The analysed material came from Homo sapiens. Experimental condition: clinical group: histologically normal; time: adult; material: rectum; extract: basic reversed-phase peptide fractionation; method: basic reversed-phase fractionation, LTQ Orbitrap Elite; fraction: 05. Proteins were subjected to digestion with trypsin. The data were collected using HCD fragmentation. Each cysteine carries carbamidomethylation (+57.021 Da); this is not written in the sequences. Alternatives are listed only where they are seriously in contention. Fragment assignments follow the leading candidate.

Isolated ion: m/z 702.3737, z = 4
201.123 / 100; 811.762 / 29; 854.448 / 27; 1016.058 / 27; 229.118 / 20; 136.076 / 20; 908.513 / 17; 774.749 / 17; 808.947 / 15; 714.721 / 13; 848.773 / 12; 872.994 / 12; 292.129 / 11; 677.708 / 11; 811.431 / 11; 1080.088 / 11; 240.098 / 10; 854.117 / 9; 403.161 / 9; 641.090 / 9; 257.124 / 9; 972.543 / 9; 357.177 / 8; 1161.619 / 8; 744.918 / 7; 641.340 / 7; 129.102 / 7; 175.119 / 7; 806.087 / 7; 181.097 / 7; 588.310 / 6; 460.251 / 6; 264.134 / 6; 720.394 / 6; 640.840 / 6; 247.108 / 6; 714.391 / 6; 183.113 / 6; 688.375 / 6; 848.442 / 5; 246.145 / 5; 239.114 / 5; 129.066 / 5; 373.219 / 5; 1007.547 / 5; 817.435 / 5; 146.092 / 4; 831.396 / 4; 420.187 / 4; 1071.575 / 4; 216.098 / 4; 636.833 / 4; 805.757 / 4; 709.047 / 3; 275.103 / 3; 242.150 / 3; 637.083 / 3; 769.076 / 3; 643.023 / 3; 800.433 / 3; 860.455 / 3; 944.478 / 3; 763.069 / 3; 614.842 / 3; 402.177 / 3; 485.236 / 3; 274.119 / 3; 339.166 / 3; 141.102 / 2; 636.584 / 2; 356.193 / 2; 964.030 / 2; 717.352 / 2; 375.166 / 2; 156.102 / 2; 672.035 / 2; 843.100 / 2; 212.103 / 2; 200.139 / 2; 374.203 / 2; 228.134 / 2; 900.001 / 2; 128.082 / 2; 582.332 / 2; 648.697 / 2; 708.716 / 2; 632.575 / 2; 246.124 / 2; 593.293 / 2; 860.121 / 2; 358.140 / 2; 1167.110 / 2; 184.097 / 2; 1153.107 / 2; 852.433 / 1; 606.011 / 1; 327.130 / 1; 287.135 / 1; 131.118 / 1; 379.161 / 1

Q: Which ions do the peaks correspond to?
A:
136.076: immonium Y
175.119: y1
200.139: internal AK
201.123: a2
216.098: internal QS
228.134: internal LN
229.118: b2
242.150: internal LQ
257.124: internal QQ
264.134: internal QY-CO
287.135: internal SQA
292.129: internal QY
339.166: b3-H2O
356.193: y3-NH3
357.177: b3
373.219: y3
379.161: internal YQS
420.187: internal QQY
460.251: y4
485.236: b4
582.332: y14+++
588.310: y5
606.011: y15+++
614.842: y10++
648.697: y16+++
677.708: y17+++
688.375: y11++
717.352: y6
720.394: y18+++
744.918: y12++
774.749: y19+++
800.433: y13-NH3++
808.947: y13++
817.435: y20+++
831.396: y7
860.121: y21+++
860.455: y21+++ 13C
872.994: y14++
900.001: y15-NH3++
908.513: y15++
944.478: y8
964.030: y16-NH3++
972.543: y16++
1007.547: y17-NH3++
1016.058: y17++
1071.575: y18-NH3++
1080.088: y18++
1153.107: y19-NH3++
1161.619: y19++

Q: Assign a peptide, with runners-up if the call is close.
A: DLQQYQSQAKQLFRKLNEQSPTR
Assignment confidence: 99%
Other candidates: none close

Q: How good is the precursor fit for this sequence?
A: Expected m/z 702.3703; deviation +4.8 ppm.